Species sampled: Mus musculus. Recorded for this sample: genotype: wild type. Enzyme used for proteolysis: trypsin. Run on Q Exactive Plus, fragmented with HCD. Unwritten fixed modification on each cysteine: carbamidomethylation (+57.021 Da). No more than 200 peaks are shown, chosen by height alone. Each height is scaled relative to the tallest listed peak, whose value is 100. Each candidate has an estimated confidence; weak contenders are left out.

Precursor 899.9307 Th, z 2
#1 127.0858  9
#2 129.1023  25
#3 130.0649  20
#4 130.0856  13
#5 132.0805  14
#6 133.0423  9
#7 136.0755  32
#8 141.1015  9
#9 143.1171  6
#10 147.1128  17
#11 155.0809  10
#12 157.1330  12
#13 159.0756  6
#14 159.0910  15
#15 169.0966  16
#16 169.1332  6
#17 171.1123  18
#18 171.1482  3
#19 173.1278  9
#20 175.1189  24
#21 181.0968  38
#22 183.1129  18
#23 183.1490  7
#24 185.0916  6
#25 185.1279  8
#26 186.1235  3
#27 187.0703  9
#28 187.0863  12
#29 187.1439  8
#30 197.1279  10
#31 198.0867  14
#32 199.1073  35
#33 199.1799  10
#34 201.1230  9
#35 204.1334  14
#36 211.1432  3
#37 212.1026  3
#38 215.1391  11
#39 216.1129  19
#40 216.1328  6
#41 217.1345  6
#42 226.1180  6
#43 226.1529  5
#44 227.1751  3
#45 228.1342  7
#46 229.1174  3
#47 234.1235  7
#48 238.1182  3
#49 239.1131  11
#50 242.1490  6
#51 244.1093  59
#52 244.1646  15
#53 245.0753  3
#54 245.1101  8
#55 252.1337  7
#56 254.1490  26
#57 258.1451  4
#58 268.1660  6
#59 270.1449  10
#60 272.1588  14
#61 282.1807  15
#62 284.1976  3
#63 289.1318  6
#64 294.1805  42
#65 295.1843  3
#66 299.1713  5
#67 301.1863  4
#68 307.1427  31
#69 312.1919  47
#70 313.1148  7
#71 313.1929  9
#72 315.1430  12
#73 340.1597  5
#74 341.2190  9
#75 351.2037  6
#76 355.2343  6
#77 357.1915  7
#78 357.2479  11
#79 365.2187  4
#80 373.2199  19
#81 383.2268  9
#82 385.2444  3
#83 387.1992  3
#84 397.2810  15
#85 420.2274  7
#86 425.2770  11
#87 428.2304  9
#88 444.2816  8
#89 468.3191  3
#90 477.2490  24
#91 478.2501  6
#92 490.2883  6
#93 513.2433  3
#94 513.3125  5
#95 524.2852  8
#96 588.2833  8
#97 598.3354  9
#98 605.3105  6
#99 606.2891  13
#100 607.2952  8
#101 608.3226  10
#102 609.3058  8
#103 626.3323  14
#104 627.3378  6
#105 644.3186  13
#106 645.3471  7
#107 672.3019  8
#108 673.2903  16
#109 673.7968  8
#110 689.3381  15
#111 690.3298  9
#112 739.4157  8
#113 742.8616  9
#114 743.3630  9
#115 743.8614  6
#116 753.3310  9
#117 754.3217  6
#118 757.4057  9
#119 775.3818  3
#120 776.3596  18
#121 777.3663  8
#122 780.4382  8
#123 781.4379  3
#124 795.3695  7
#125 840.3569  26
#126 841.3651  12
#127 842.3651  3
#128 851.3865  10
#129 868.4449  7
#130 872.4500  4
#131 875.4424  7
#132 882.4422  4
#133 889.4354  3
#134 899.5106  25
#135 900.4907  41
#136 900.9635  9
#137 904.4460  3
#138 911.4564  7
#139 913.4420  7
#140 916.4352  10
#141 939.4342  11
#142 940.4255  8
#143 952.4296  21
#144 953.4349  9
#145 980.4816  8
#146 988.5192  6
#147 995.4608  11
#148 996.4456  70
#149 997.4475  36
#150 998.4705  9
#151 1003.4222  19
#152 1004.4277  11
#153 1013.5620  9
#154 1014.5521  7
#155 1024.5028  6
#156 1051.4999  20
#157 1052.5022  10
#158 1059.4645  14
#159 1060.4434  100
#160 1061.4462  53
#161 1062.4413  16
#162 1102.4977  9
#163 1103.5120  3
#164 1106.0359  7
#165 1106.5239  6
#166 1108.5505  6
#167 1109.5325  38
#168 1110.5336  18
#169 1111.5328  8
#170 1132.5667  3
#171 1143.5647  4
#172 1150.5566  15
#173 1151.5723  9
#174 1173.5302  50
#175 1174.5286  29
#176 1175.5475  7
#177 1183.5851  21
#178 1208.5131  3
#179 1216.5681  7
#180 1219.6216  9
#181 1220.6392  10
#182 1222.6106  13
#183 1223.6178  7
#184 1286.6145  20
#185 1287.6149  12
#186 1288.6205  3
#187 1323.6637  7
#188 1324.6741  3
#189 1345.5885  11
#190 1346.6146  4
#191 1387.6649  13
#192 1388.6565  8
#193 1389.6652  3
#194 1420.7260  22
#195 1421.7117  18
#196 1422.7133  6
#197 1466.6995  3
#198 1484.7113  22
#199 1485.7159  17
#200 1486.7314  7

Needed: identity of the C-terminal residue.
Lysine, i.e. K.

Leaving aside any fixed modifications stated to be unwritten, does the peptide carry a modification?
Yes, modified as follows: oxidation on M11 and deamidation on Q12.

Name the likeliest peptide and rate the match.
GWAPTLIGYSM[Oxidation]Q[Deamidated]GLCK - near certain, 99%

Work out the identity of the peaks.
| m/z | ion |
|---|---|
| 147.11 | y1 |
| 307.14 | y2 |
| 420.23 | y3 |
| 477.25 | y4 |
| 606.29 | y5 |
| 753.33 | y6 |
| 840.36 | y7 |
| 1003.42 | y8 |
| 1060.44 | y9 |
| 1173.53 | y10 |
| 1286.61 | y11 |
| 1387.66 | y12 |
| 1484.71 | y13 |
| 742.86 | y13++ |
| 244.11 | b2 |
| 315.14 | b3 |
| 513.24 | b5 |
| 626.33 | b6 |
| 739.42 | b7 |
| 129.10 | y1-H2O |
| 130.09 | y1-NH3 |
| 289.13 | y2-H2O |
| 776.36 | y7-CH4SO |
| 996.45 | y9-CH4SO |
| 1109.53 | y10-CH4SO |
| 1222.61 | y11-CH4SO |
| 1323.66 | y12-CH4SO |
| 1466.70 | y13-H2O |
| 608.32 | b6-H2O |
| 1175.55 | b11-H2O |
| 216.11 | a2 |
| 598.34 | a6 |
| 252.13 | int. APT-H2O |
| 270.14 | int. APT |
| 284.20 | int. LIG |
| 294.18 | int. PTL-H2O |
| 312.19 | int. PTL |
| 383.23 | int. APTL |
| 385.24 | int. TLIG |
| 425.28 | int. PTLI |
| 133.04 | imm C(cam) |
| 136.08 | imm Y |
| 159.09 | imm W |
| 245.11 | b2 isotope |
| 295.18 | int. PTL-H2O isotope |
| 313.19 | int. PTL isotope |
| 478.25 | y4 isotope |
| 607.30 | y5 isotope |
| 627.34 | b6 isotope |
| 743.36 | y13++ isotope |
| 743.86 | y13++ 2nd isotope |
| 777.37 | y7-CH4SO isotope |
| 841.37 | y7 isotope |
| 842.37 | y7 2nd isotope |
| 997.45 | y9-CH4SO isotope |
| 1004.43 | y8 isotope |
| 1061.45 | y9 isotope |
| 1062.44 | y9 2nd isotope |
| 1110.53 | y10-CH4SO isotope |
| 1111.53 | y10-CH4SO 2nd isotope |
| 1174.53 | y10 isotope |
| 1223.62 | y11-CH4SO isotope |
| 1287.61 | y11 isotope |
| 1288.62 | y11 2nd isotope |
| 1324.67 | y12-CH4SO isotope |
| 1388.66 | y12 isotope |
| 1389.67 | y12 2nd isotope |
| 1485.72 | y13 isotope |
| 1486.73 | y13 2nd isotope |

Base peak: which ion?
That peak, m/z 1060.4434, is y9: the last 9 residues (GYSMQGLCK), charge 1+.